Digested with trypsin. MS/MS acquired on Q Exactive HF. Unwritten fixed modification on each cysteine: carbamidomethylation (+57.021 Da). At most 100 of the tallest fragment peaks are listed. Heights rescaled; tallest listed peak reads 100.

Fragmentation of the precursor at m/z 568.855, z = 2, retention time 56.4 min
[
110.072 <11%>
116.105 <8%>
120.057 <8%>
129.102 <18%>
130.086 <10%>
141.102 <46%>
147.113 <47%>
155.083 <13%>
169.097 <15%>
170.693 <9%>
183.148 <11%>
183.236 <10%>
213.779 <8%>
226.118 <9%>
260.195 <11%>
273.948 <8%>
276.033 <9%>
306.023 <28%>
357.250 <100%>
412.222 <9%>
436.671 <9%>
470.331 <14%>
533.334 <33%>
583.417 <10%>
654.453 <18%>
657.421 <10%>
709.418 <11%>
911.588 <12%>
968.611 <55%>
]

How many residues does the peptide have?
Length: 12 residues.

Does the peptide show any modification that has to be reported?
Modifications to report: none.

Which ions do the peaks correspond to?
147.113: y1 +K
260.195: y2 +L
357.250: y3 +P
470.331: y4 +L
583.417: y5 +L
654.453: y6 +A
911.588: y9 +SGL
968.611: y10 +G
533.334: y11++ +P
169.097: b2 +AP
226.118: b3 +G
129.102: y1-H2O
130.086: y1-NH3
141.102: a2
155.083: internal PG

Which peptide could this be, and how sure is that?
1. APGSGLALLPLK 0.99

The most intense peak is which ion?
The identity of the m/z 357.250 peak is y3: the last 3 residues (PLK), charge 1+.